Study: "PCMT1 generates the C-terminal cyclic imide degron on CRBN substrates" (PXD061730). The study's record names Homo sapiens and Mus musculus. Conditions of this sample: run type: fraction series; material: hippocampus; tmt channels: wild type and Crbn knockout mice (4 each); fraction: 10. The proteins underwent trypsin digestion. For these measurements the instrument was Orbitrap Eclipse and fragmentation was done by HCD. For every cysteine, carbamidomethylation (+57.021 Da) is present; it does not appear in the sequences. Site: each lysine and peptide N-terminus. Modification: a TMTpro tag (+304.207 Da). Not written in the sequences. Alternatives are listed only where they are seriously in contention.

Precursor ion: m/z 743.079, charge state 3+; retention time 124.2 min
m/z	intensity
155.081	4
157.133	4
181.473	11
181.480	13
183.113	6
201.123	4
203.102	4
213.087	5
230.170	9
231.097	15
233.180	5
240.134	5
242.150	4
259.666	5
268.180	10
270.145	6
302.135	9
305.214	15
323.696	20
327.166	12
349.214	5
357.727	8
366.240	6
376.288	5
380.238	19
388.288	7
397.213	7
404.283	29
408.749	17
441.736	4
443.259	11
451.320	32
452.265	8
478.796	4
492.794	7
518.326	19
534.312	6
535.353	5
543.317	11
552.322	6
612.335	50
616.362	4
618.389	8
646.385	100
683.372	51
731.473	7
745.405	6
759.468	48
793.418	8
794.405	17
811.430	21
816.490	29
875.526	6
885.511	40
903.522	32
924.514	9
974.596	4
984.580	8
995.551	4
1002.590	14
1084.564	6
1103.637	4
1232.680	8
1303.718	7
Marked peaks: none
Proposed peptide: none found
Precursor neutral mass: 2226.215 Da